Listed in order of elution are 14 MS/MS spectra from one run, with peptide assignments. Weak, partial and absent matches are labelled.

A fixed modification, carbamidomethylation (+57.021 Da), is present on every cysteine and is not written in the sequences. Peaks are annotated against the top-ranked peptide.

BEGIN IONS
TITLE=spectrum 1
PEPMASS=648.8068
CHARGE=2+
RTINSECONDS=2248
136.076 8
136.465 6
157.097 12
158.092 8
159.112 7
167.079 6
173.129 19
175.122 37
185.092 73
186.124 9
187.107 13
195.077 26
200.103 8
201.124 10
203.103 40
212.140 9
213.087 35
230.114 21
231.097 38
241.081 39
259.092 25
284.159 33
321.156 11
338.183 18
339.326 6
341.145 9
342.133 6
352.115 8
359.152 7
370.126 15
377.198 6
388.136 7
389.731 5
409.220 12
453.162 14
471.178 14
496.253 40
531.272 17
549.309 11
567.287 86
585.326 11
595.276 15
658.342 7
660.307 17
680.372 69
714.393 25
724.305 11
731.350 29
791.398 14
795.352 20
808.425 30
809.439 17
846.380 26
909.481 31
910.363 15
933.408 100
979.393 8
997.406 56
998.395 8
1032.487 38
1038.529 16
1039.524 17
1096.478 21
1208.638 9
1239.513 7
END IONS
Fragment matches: 136.076 [imm(Y)], 158.092 [y1-NH3], 175.122 [y1], 230.114 [internal ASA], 231.097 [a2], 241.081 [b2-H2O], 259.092 [b2], 321.156 [y2-NH3], 338.183 [y2], 370.126 [b3-H2O], 388.136 [b3], 409.220 [y3], 471.178 [b4-H2O], 496.253 [y4], 567.287 [y5], 680.372 [y6], 791.398 [y7-NH3], 808.425 [y7], 909.481 [y8], 1038.529 [y9], 1039.524 [y9 iso1]
Sequence: EEETQLASAYR
Confidence in the match: 99%
Neutral mass: 1295.599 Da
Residues the ladder does not order: none
Another precursor seems to contribute: TTVSDAEAM(+15.99)AMR, charge 2, m/z 649.79; its peaks: 203.103 [b2], 377.198 [y3], 795.352 [y7], 997.406 [y9], 1096.478 [y10]

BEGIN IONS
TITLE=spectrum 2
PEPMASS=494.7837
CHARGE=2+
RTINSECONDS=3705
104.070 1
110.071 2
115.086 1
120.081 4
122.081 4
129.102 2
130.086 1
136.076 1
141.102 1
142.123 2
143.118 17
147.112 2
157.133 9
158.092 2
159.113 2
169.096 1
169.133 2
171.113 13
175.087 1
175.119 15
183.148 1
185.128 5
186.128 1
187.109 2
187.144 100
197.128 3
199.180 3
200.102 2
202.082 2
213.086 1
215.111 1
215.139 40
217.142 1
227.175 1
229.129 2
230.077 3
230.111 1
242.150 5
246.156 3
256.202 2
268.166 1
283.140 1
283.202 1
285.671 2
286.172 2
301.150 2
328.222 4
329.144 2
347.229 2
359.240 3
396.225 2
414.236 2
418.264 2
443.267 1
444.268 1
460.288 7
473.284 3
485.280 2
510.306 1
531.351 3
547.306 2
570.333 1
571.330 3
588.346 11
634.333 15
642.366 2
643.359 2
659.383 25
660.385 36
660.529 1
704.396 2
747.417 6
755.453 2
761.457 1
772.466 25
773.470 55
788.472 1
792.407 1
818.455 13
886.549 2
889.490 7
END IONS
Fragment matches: 143.118 [a2], 158.092 [y1-NH3], 171.113 [b2], 175.119 [y1], 242.150 [b3], 547.306 [y4], 634.333 [y5], 747.417 [y6], 818.455 [y7], 889.490 [y8]
Sequence: VAAISCVLR
Confidence in the match: 99%
Neutral mass: 987.553 Da
Residues the ladder does not order: C6-L8
Another precursor seems to contribute: NDVMLASLK, charge 2, m/z 495.77; its peaks: 147.112 [y1], 230.077 [b2], 329.144 [b3], 347.229 [y3], 418.264 [y4], 531.351 [y5], 761.457 [y7]

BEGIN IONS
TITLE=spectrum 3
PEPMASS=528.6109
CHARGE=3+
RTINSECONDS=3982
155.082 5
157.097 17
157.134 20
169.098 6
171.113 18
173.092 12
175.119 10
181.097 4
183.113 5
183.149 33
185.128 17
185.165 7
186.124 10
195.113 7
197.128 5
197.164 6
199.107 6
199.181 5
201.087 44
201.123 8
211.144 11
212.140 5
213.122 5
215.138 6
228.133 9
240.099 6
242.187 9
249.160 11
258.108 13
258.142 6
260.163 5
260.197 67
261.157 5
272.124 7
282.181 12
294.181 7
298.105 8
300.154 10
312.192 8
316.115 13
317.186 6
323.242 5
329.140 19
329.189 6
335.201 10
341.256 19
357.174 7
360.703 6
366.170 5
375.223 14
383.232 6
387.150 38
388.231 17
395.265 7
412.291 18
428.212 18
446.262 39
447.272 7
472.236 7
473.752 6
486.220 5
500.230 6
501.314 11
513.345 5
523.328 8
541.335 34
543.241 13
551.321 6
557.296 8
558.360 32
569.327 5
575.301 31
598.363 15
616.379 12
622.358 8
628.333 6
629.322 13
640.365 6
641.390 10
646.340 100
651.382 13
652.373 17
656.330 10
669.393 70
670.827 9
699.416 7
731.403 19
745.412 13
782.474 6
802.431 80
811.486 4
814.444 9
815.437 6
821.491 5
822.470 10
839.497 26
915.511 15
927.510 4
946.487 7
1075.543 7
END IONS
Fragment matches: 175.119 [y1], 249.160 [a2], 388.231 [y4], 501.314 [y5], 598.363 [y6], 699.416 [y7], 814.444 [y8], 927.510 [y9]
Sequence: YLQDHLDTPLAAAR
Confidence in the match: 90%
Neutral mass: 1582.811 Da
Residues the ladder does not order: Y1-H5
Another precursor seems to contribute: KIVAEQLGVAEADIK, charge 3, m/z 528.64; its peaks: 242.187 [b2], 260.197 [y2], 341.256 [b3], 375.223 [y3], 412.291 [b4], 446.262 [y4], 541.335 [b5], 575.301 [y5], 646.340 [y6], 669.393 [b6], 745.412 [y7], 782.474 [b7], 802.431 [y8], 839.497 [b8], 915.511 [y9]

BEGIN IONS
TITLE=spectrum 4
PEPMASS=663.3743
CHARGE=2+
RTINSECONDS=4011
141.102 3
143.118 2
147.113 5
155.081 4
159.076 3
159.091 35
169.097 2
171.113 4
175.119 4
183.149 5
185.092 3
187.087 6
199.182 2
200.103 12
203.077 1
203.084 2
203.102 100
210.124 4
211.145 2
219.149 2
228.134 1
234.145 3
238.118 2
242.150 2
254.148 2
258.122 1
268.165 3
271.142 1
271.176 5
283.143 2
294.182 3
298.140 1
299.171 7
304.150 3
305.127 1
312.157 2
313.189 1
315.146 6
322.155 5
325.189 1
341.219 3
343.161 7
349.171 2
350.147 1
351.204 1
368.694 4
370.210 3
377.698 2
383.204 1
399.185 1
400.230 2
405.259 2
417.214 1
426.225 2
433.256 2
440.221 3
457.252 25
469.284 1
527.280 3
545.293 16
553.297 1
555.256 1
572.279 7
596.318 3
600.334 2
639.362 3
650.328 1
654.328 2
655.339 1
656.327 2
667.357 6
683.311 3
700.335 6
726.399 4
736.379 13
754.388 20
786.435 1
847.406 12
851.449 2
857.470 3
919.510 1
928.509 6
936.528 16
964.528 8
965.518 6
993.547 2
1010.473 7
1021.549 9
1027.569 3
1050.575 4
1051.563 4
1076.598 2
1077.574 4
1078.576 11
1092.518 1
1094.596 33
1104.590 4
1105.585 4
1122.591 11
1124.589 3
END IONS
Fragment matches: 147.113 [y1], 200.103 [b3], 234.145 [y2], 271.176 [a4], 299.171 [b4], 349.171 [y3], 527.280 [y5-H2O], 545.293 [y5], 655.339 [y6-H2O], 656.327 [y6-NH3], 786.435 [y7], 857.470 [y8], 928.509 [y9], 1027.569 [y10]
Sequence: GAAVVAALQPVDSK
Confidence in the match: 90%
Neutral mass: 1324.734 Da
Residues the ladder does not order: G1-A3, L8-Q9, P10-V11
Another precursor seems to contribute: RYIYASPIGTPS, charge 2, m/z 662.85; its peaks: 203.102 [y2], 304.150 [y3], 433.256 [b3], 596.318 [b4], 667.357 [b5], 754.388 [b6], 964.528 [b8], 1021.549 [b9], 1122.591 [b10]

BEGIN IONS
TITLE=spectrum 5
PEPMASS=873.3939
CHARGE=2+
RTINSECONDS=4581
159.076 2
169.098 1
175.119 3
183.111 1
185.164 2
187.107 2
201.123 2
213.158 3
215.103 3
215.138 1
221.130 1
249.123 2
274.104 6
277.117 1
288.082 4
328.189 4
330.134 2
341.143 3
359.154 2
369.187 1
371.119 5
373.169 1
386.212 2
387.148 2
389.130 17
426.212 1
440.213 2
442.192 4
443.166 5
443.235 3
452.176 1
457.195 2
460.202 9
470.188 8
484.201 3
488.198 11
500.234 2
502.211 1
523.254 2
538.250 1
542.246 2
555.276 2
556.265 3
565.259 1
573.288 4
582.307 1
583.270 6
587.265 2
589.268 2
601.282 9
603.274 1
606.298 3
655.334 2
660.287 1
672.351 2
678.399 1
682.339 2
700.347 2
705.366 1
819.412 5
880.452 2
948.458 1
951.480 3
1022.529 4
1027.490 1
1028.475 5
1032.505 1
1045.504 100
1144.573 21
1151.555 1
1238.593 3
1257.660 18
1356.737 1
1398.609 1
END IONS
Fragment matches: 175.119 [y1], 249.123 [a2], 277.117 [b2], 678.399 [y6], 880.452 [y8], 951.480 [y9], 1022.529 [y10], 1151.555 [y11], 1238.593 [y12], 1398.609 [y13]
Sequence: EFACSEAASDVIYGAR
Confidence in the match: 90%
Neutral mass: 1744.773 Da
Residues the ladder does not order: E1-F2, S9-D10, V11-A15
Another precursor seems to contribute: TGDDVLVPENVYGPNR, charge 2, m/z 872.93; its peaks: 159.076 [b2], 274.104 [b3], 386.212 [y3], 389.130 [b4], 443.235 [y4], 488.198 [b5], 601.282 [b6], 606.298 [y5], 700.347 [b7], 705.366 [y6], 819.412 [y7], 1045.504 [y9], 1144.573 [y10], 1257.660 [y11]

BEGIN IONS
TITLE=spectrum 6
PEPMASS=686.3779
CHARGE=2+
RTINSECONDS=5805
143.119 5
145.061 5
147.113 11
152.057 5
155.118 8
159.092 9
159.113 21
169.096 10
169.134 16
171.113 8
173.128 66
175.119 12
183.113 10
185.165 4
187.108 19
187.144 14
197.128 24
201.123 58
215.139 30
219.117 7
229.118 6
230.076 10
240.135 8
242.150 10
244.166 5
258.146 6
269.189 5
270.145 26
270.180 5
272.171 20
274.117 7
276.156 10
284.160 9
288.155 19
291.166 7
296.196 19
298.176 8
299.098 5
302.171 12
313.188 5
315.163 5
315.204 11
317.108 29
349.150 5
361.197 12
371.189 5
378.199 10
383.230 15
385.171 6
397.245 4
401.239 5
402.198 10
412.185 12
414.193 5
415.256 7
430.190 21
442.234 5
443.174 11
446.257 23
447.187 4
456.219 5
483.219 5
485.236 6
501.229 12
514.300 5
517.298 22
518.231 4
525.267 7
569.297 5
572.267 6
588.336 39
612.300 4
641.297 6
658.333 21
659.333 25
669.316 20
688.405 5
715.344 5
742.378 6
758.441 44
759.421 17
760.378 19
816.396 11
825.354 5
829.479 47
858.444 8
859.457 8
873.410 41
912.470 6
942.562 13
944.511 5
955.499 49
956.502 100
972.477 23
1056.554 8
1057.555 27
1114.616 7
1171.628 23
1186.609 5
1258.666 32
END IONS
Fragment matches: 147.113 [y1], 173.128 [a2], 183.113 [b2-H2O], 201.123 [b2], 230.076 [internal GGD], 240.135 [b3-H2O], 242.150 [internal AAV], 258.146 [b3], 276.156 [y2], 313.188 [internal AAVA], 315.163 [b4], 317.108 [internal SGGD], 371.189 [internal DLAA], 402.198 [a5], 412.185 [b5-H2O], 430.190 [b5], 446.257 [y4], 517.298 [y5], 525.267 [b6-H2O], 588.336 [y6], 758.441 [y8], 829.479 [y9], 942.562 [y10], 1114.616 [y12], 1171.628 [y13], 1258.666 [y14]
Sequence: ISGGDLAAVAAGLEK
Confidence in the match: 99%
Neutral mass: 1370.741 Da
Residues the ladder does not order: A8-V9, G12-L13

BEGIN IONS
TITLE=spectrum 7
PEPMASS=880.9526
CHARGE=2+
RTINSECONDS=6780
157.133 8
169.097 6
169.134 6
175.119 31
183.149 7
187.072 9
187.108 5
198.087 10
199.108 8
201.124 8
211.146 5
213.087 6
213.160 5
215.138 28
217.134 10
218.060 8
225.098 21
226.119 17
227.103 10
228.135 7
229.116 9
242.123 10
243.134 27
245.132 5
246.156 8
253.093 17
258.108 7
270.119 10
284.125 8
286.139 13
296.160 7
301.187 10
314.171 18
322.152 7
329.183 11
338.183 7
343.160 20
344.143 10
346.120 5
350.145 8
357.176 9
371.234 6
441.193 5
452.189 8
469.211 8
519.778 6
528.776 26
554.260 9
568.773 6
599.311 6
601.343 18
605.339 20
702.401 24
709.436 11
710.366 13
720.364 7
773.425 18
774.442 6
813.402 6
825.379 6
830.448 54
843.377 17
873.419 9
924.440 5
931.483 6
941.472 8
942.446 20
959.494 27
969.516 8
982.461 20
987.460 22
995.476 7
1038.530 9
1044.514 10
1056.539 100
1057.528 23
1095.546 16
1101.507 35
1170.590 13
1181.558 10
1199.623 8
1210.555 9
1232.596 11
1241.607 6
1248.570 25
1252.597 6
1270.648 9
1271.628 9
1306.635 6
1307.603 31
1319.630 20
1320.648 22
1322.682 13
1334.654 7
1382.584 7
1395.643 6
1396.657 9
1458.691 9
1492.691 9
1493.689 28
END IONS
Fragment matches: 175.119 [y1], 198.087 [b3-H2O], 301.187 [a4], 329.183 [b4], 371.234 [y3], 605.339 [y5], 720.364 [y6], 982.461 [y8], 1095.546 [y9], 1232.596 [y10], 1319.630 [b12]
Sequence: GTGLISHIFDDYAPVR
Confidence in the match: 90%
Neutral mass: 1759.891 Da
Residues the ladder does not order: G1-L4, I5-S6, F9-D10, P14-V15

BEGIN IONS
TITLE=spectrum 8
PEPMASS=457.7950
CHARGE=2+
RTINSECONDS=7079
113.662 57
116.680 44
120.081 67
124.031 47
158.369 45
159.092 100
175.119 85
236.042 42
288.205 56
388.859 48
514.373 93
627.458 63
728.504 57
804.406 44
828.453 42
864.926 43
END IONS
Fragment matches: 159.092 [imm(W)], 175.119 [y1], 288.205 [y2], 514.373 [y4], 627.458 [y5], 728.504 [y6]
Sequence: WTILILR
Confidence in the match: 99%
Neutral mass: 913.575 Da
Residues the ladder does not order: none

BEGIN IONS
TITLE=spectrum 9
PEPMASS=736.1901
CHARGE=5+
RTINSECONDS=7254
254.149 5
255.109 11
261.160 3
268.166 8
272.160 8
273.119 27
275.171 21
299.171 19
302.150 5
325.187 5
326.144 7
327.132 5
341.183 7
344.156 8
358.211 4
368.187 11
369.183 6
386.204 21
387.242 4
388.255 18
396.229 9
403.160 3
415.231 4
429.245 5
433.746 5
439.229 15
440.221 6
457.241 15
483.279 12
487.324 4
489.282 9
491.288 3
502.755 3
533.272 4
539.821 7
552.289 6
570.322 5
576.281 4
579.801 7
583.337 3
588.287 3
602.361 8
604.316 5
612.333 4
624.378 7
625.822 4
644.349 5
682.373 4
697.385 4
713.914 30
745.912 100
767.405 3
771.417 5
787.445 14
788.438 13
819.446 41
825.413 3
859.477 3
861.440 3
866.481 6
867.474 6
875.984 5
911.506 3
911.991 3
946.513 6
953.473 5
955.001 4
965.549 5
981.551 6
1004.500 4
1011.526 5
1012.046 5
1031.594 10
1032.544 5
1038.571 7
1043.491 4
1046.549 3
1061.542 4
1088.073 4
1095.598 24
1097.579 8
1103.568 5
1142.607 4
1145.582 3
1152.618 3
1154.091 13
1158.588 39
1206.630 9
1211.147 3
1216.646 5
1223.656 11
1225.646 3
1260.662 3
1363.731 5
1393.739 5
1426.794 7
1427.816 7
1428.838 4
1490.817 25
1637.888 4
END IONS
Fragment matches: 358.211 [y3-NH3], 415.231 [y4-NH3], 433.746 [b8^2], 483.279 [b9^2], 489.282 [y5], 539.821 [b10^2], 579.801 [y11^2], 583.337 [b11^2], 602.361 [y6], 771.417 [y7-NH3], 788.438 [y7], 859.477 [y8], 866.481 [b8], 946.513 [y9], 965.549 [b9], 1046.549 [b20^2], 1061.542 [y10], 1088.073 [b21-H2O^2], 1154.091 [b22^2], 1158.588 [y11]
Sequence: NKRPIDAAVISVTQFHAGDATNIVPDSAWIGGTVR
Confidence in the match: 90%
Neutral mass: 3675.914 Da
Residues the ladder does not order: N1-A8, V12-A20, T21-N22, I23-V24, G31-R35
Another precursor seems to contribute: AINSAIFPGIQGGPLM(+15.99)HVIAGK, charge 3, m/z 736.41; its peaks: 275.171 [y3], 299.171 [b3], 386.204 [b4], 388.255 [y4], 457.241 [b5], 487.324 [y5], 570.322 [b6], 624.378 [y6], 981.551 [y9], 1038.571 [y10], 1095.598 [y11], 1223.656 [y12], 1490.817 [y15], 1637.888 [y16]

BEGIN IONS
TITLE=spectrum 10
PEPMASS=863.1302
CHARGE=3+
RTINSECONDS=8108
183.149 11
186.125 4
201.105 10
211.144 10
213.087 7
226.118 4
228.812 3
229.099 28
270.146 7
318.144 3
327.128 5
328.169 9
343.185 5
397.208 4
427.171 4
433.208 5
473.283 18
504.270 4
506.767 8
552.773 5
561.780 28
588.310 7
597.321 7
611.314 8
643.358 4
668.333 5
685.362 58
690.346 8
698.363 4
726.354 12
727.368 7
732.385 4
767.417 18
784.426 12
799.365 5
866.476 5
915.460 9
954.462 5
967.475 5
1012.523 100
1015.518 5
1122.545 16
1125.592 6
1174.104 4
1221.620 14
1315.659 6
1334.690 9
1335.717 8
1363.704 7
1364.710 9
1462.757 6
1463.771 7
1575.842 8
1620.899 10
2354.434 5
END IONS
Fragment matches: 183.149 [internal IP-CO], 201.105 [internal PM-CO], 211.144 [internal IP], 213.087 [internal PD], 229.099 [internal PM], 270.146 [internal PAT], 328.169 [internal PMV], 343.185 [y7^2], 397.208 [internal PLAD], 433.208 [internal PATY], 473.283 [y5], 506.767 [y10^2], 588.310 [y6], 668.333 [y7-NH3], 685.362 [y7], 767.417 [y8-NH3], 784.426 [y8], 915.460 [y9], 1012.523 [y10], 1125.592 [y11], 1363.704 [b14], 1364.710 [b14 iso1], 1462.757 [b15], 1463.771 [b15 iso1], 1575.842 [b16], 1620.899 [y16]
Sequence: AGIPATYVGHPLADVIPMVPDVAGAR
Confidence in the match: 90%
Neutral mass: 2586.369 Da
Residues the ladder does not order: A1-H10, P11-D14, V22-R26

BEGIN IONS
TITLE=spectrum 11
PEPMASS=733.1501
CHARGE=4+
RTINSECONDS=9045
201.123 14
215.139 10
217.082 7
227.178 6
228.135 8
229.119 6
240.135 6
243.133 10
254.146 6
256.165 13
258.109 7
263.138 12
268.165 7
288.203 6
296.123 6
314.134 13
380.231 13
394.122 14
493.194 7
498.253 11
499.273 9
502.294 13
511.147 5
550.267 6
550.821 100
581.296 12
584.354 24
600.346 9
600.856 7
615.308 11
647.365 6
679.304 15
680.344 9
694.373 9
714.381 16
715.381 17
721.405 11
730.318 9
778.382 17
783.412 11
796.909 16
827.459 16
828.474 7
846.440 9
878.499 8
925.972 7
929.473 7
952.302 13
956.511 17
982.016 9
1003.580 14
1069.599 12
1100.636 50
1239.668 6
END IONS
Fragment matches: 201.123 [internal DL-CO], 215.139 [internal TL], 217.082 [internal TD], 227.178 [internal LL], 229.119 [internal DL], 256.165 [b3], 263.138 [internal VY], 296.123 [internal PTD-H2O], 314.134 [internal PTD], 380.231 [internal PPGK], 394.122 [internal YDD], 493.194 [internal VYDD], 498.253 [internal PTDLA], 502.294 [y9^2], 550.821 [y10^2], 584.354 [y5], 600.346 [y11^2], 715.381 [y13^2], 721.405 [y6], 796.909 [y14^2], 846.440 [y15^2], 982.016 [y18^2], 1003.580 [y9], 1100.636 [y10]
Sequence: ALAPTDLATLLASVYDDVPPGKHPIAQR
Confidence in the match: 90%
Neutral mass: 2928.571 Da
Residues the ladder does not order: A1-A3, P4-L10, L11-S13, P20-K22, P24-R28

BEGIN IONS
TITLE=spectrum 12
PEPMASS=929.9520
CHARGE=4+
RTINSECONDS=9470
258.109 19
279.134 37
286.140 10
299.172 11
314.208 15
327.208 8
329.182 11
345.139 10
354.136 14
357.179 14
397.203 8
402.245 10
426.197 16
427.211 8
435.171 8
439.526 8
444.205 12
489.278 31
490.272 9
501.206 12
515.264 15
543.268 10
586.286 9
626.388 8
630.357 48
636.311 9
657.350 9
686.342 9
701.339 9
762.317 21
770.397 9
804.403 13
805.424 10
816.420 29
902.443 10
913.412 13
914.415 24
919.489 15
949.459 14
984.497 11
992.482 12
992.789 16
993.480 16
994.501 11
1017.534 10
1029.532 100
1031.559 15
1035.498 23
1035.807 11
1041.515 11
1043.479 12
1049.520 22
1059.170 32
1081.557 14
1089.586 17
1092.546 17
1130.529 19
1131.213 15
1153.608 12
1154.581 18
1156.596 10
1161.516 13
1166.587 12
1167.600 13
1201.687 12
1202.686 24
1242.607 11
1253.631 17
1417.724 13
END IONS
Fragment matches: 258.109 [internal AAD], 286.140 [internal ADV], 299.172 [internal VAQ], 329.182 [b4], 345.139 [internal SAAD], 357.179 [internal AADV], 402.245 [y3], 426.197 [b5-H2O], 444.205 [b5], 489.278 [y4], 515.264 [y9^2], 543.268 [b6], 586.286 [y5-H2O], 992.482 [y25^3], 1029.532 [y9], 1166.587 [y10], 1167.600 [y10 iso1], 1253.631 [y11]
Sequence: VSAADVAQMTFDAIREDGFYIYSHPQSLDSVQR
Confidence in the match: 90%
Neutral mass: 3715.779 Da
Residues the ladder does not order: V1-A4, A7-Q8, M9-Y22, P25-D29, V31-R33

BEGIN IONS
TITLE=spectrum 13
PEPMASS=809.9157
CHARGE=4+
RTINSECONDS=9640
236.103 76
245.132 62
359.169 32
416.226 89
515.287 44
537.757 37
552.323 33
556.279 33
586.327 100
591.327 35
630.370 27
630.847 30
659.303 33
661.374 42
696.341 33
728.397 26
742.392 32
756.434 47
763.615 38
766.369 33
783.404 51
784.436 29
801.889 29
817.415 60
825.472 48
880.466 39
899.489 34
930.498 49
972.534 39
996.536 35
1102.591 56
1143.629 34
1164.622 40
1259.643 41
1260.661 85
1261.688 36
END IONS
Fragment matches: 416.226 [y4], 515.287 [y5], 586.327 [y6], 756.434 [y8], 817.415 [y15-H2O^2], 972.534 [b9]
Sequence: KYPVINASVDGNDIVYHGYFDIGIAVGSPR
Confidence in the match: 60%
Neutral mass: 3235.634 Da

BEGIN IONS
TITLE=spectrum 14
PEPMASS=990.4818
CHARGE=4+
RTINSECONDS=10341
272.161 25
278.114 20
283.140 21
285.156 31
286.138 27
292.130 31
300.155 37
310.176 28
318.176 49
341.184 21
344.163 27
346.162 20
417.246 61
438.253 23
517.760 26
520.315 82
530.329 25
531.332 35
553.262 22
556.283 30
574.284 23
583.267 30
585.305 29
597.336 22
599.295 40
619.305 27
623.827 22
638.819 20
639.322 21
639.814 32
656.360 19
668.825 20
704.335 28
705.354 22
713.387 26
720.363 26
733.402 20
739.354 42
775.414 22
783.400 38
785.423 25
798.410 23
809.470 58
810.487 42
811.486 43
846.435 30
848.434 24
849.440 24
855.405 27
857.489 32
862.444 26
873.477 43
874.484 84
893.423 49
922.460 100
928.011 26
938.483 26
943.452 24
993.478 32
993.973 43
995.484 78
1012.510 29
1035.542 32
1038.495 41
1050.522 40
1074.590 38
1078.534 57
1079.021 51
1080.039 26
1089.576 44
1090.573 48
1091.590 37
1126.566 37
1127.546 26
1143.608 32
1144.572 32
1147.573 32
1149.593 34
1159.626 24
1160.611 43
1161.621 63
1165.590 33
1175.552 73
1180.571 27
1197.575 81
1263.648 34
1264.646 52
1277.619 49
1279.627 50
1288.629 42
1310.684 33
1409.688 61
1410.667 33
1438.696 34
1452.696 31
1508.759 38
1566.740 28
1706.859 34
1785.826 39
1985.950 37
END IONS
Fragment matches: 272.161 [internal GIT], 278.114 [b2], 292.130 [b5^2], 300.155 [internal IEG], 310.176 [y2], 553.262 [y4], 583.267 [b5], 599.295 [b11^2], 739.354 [y5], 893.423 [y14^2], 938.483 [b8], 993.478 [y16^2], 993.973 [y16^2 iso1], 995.484 [b9], 1038.495 [y8], 1078.534 [y18^2], 1079.021 [b21-NH3^2], 1175.552 [y9], 1197.575 [b11], 1288.629 [y10], 1438.696 [b14], 1452.696 [b27-NH3^2], 1566.740 [y28-H2O^2], 1785.826 [y14], 1985.950 [y16]
Sequence: YNPHALIEGMAIGAYAMGITVGYNYIHGEIWNEYK
Confidence in the match: 90%
Neutral mass: 3957.898 Da
Residues the ladder does not order: Y1-N2, P3-A5, L6-E8, M10-A11, I12-A14, Y15-M17, G18-I19, T20-V21, G22-Y25, G28-I30, N32-E33, Y34-K35

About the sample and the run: Derived from Cupriavidus metallidurans CH34. Experimental condition: medium: Tris-buffered mineral salt medium with sodium gluconate. Digested with trypsin. The fragmentation method was HCD, and the measurements were made on Orbitrap Exploris 480.